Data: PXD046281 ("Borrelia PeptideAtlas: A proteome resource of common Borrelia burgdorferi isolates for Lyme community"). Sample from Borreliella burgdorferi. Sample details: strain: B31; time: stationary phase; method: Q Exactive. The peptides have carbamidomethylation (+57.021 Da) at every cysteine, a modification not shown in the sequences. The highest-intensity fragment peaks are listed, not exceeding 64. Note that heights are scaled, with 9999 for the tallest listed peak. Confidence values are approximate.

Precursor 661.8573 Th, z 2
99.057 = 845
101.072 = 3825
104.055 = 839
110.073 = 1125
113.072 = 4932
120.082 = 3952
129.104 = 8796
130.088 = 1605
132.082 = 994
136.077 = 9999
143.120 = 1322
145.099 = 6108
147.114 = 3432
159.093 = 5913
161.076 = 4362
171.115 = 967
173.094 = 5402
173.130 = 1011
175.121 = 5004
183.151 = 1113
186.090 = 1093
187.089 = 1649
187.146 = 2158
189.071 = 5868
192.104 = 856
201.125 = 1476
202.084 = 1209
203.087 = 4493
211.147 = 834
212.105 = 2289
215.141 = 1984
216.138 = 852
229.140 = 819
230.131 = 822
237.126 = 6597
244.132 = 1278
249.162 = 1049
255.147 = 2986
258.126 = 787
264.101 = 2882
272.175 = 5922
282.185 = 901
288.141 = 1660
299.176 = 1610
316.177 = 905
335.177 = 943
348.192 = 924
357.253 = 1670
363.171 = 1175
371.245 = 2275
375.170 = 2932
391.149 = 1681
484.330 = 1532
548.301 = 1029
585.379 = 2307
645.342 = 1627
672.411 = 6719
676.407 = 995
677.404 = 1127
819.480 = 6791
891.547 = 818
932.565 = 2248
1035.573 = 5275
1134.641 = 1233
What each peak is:
m/z 175.121: y1
m/z 272.175: y2
m/z 371.245: y3
m/z 484.330: y4
m/z 585.379: y5
m/z 672.411: y6
m/z 819.480: y7
m/z 932.565: y8
m/z 391.149: b3
m/z 255.147: y2-NH3
m/z 348.192: int. LFS
m/z 104.055: imm(M)
m/z 120.082: imm(F)
Interpretation: MVCLFSTIVPR
How sure: 99%
PTMs: only the fixed ones
Molecular formula: C59H99N15O15S2
Monoisotopic mass: 1321.6886 Da
Matched intensity: 26%
Residues whose order the peaks leave open: M1-C3